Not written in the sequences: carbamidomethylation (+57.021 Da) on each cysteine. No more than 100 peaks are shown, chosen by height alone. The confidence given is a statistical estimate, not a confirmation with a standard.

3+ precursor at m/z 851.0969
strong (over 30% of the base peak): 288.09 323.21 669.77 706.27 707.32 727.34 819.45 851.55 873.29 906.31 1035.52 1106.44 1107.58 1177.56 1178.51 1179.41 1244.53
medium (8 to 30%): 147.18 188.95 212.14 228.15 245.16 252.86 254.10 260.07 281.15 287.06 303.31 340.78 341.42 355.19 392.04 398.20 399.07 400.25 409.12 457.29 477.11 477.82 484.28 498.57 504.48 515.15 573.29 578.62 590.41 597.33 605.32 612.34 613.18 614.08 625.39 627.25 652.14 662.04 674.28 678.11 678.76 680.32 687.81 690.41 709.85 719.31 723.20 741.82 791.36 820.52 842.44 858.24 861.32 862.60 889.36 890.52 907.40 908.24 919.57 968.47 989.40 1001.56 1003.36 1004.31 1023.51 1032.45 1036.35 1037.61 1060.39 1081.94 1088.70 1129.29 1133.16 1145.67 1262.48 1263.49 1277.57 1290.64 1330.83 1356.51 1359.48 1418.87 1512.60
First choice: DNGVEVLYLEELAAESLTTDELK (0.99)
Molecular formula: C111H179N25O43 | Monoisotopic mass: 2550.2589 Da | Error: +3.9 ppm | Explained intensity: 35% | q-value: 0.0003 | Species: Filifactor alocis | Neutral mass: 2550.269 Da
Peak annotations:
m/z 147.18: y(1)
m/z 260.07: y(2)
m/z 605.32: y(5)
m/z 303.31: y(5)++
m/z 706.27: y(6)
m/z 819.45: y(7)
m/z 906.31: y(8)
m/z 1035.52: y(9)
m/z 1106.44: y(10)
m/z 1177.56: y(11)
m/z 1290.64: y(12)
m/z 1133.16: y(20)++
m/z 287.06: b(3)
m/z 515.15: b(5)
m/z 727.34: b(7)
m/z 890.52: b(8)
m/z 687.81: b(12)++
m/z 1081.94: b(20)++
m/z 678.76: b(12)-H2O++
m/z 707.32: y(6) 13C
m/z 820.52: y(7) 13C
m/z 907.40: y(8) 13C
m/z 1036.35: y(9) 13C
m/z 1107.58: y(10) 13C

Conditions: Source species: Filifactor alocis. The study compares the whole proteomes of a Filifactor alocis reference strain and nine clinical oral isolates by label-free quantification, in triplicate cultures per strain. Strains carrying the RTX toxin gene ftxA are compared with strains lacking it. The sample: material: cells; medium: fastidious anaerobe agar; time: 3 days; extract: tryptic digest (PreOmics iST). Proteins were proteolysed with trypsin. Setup: Orbitrap Fusion, HCD. MS2 resolution: low (0.5 m/z tolerance).